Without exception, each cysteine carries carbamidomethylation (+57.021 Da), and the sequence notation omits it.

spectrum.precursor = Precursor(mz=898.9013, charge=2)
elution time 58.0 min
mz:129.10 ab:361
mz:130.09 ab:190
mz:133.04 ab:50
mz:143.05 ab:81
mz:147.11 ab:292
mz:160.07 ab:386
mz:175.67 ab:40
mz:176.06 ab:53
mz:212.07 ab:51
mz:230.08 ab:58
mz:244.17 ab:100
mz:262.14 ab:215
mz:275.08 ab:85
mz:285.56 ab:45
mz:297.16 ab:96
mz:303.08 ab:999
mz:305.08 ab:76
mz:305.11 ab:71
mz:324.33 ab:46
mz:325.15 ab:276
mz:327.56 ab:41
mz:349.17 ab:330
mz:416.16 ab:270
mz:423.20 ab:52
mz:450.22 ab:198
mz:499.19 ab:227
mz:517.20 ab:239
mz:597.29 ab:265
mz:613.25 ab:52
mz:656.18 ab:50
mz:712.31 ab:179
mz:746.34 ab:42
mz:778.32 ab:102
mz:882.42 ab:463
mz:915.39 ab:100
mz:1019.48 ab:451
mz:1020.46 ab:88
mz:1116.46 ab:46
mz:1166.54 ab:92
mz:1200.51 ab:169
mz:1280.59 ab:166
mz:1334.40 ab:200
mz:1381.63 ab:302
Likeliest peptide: [+27.9949]-NCLTNFHGLDFTSDK (prob. 90%)
PTMs: formylation on the N-terminus
Molecular formula: C77H113N21O27S
Precursor mass error: +2.5 ppm
Explained intensity: 76%
From protein: Small ribosomal subunit protein eS1 (RPS1, A0A8S8ZXF1)
Residues: 95-109
Species: Sordaria macrospora
Measured neutral mass: 1795.788 Da
Order not shown by the fragments: G8-L9
Annotation:
147.11,y1 +K
262.14,y2 +D
349.17,y3 +S
450.22,y4 +T
597.29,y5 +F
712.31,y6 +D
882.42,y8 +GL
1019.48,y9 +H
1166.54,y10 +F
1280.59,y11 +N
1381.63,y12 +T
143.05,b1 +[+27.9949]-N
303.08,b2 +C
416.16,b3 +L
517.20,b4 +T
778.32,b6 +NF
915.39,b7 +H
1200.51,b10 +GLD
129.10,y1-H2O
130.09,y1-NH3
499.19,b4-H2O
613.25,b5-H2O
275.08,a2
133.04,immonium C(cam)

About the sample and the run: Species of origin: Sordaria macrospora. Protein cleavage by trypsin. Mass spectrometer Q Exactive HF, fragmentation HCD.